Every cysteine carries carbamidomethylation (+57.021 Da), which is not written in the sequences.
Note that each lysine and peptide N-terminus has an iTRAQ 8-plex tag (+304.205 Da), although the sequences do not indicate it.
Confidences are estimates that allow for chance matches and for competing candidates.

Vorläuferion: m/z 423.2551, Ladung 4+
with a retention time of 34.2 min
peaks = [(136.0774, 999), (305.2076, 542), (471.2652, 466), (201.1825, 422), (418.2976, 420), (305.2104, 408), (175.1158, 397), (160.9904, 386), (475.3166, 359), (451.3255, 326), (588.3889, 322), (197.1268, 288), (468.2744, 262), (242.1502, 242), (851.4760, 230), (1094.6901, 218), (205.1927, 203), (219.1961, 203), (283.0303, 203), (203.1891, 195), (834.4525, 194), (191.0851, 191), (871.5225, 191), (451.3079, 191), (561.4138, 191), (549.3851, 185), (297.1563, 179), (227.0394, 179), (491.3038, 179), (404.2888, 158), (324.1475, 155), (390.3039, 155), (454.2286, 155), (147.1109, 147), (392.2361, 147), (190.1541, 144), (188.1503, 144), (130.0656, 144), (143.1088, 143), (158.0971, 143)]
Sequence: YQLLQLRPAQR
P(correct): 0.99
Lower-ranked matches: none
Mods: only the fixed ones
Chemical formula: C69[13C]7H128N23[15N]O19
Monoisotopic mass: 1688.9993 Da
Error: -4.7 ppm
Explained intensity: 32%
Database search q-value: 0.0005
Ions assigned:
136.0774,Imm-Y
175.1158,y1
297.1563,internal PAQ
305.2104,tag ion
468.2744,b1
471.2652,y4
491.3038,y8++
851.4760,y7-NH3
1094.6901,y9

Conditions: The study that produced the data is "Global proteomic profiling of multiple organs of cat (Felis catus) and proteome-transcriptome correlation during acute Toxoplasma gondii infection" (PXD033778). Organism of origin: Felis catus. Experimental condition: time: 7 days post-infection. Proteolysis: trypsin. Instrument of acquisition: TripleTOF 5600.